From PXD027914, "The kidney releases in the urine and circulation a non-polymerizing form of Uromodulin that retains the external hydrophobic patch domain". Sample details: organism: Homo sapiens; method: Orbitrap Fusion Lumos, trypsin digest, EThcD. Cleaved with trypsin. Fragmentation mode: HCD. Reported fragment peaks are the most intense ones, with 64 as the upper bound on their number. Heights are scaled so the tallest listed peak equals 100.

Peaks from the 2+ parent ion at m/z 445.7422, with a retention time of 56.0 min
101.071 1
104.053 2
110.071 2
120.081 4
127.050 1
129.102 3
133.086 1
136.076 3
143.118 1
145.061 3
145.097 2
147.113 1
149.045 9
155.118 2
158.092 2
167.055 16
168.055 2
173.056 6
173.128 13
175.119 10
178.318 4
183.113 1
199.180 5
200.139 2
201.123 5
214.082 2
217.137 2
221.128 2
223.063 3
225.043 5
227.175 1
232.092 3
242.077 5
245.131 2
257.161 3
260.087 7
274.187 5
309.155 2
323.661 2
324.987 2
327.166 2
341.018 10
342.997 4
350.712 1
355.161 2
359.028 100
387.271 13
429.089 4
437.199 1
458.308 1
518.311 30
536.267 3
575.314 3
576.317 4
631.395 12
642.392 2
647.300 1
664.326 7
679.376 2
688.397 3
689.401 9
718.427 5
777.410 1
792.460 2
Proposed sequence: DGSLMIVR, probability 0.99
Mass error: +0.8 ppm | Explained intensity: 30% | Bond coverage: 6 of 7 | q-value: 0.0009 | Observed mass: 889.470 Da | Residues the ladder does not order: D1-G2
Fragment matches:
101.071 1 unknown
104.053 2 immonium M
110.071 2 unknown
120.081 4 unknown
127.050 1 unknown
129.102 3 unknown
133.086 1 unknown
136.076 3 unknown
143.118 1 unknown
145.061 3 a2
145.097 2 unknown
147.113 1 unknown
149.045 9 unknown
155.118 2 unknown
158.092 2 y1-NH3
167.055 16 unknown
168.055 2 unknown
173.056 6 b2
173.128 13 unknown
175.119 10 y1
178.318 4 unknown
183.113 1 unknown
199.180 5 unknown
200.139 2 unknown
201.123 5 unknown
214.082 2 unknown
217.137 2 unknown
221.128 2 unknown
223.063 3 unknown
225.043 5 unknown
227.175 1 unknown
232.092 3 a3
242.077 5 b3-H2O
245.131 2 unknown
257.161 3 y2-NH3
260.087 7 b3
274.187 5 y2
309.155 2 unknown
323.661 2 unknown
324.987 2 unknown
327.166 2 unknown
341.018 10 unknown
342.997 4 unknown
350.712 1 y6-H2O²⁺
355.161 2 b4-H2O
359.028 100 unknown
387.271 13 y3
429.089 4 unknown
437.199 1 unknown
458.308 1 unknown
518.311 30 y4
536.267 3 unknown
575.314 3 unknown
576.317 4 unknown
631.395 12 y5
642.392 2 unknown
647.300 1 unknown
664.326 7 unknown
679.376 2 unknown
688.397 3 unknown
689.401 9 unknown
718.427 5 y6
777.410 1 unknown
792.460 2 unknown